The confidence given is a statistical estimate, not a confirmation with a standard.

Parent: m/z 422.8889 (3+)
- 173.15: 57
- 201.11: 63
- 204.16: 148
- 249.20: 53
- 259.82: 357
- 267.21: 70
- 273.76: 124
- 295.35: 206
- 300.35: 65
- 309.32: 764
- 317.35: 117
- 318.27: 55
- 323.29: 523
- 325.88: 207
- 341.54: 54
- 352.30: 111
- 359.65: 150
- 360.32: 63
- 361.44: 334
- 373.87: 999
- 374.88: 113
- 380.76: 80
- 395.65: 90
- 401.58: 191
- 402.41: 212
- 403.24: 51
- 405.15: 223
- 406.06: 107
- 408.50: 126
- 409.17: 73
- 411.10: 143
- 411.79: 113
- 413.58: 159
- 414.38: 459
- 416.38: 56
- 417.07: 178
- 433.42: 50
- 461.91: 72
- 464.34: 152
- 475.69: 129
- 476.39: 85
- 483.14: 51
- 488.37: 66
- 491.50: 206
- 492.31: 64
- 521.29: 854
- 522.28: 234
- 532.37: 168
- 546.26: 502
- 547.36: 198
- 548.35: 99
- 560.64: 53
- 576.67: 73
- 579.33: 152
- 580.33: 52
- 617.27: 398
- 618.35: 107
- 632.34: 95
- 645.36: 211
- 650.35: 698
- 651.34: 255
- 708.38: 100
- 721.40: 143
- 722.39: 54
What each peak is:
ion	m/z
y2	204.16
y4	464.34
y5	521.29
y6	650.35
y6²⁺	325.88
y7	721.40
y7²⁺	361.44
b4	546.26
b4²⁺	273.76
b5	617.27
b5²⁺	309.32
b6²⁺	373.87
b7²⁺	402.41
b8²⁺	475.69
b9²⁺	532.37
a3	405.15
y3 or y6-NH3²⁺	317.35
y5 iso1	522.28
b4 iso1	547.36
b5 iso1	618.35
y6 iso1	651.34
y7 iso1	722.39
Sequence: M[+15.9949]REIAEGFLGK, probability 99%
Modified residues: oxidation on M1 | Chemical formula: C55H91N15O17S | Calculated monoisotopic mass: 1265.6438 Da | Intensity explained: 57% | Bonds covered: 6 of 10 | Residues the ladder does not order: M1-I4, G10-K11

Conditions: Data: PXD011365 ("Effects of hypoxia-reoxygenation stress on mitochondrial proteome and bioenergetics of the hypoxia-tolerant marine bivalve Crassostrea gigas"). Sample source (organism): Magallana gigas. Sample conditions: material: gill mitochondria; extract: phosphoprotein-enriched mitochondrial proteins. Proteins were digested with trypsin. MS/MS fragmentation: CID. Expect fragment mass errors of up to 0.5 m/z.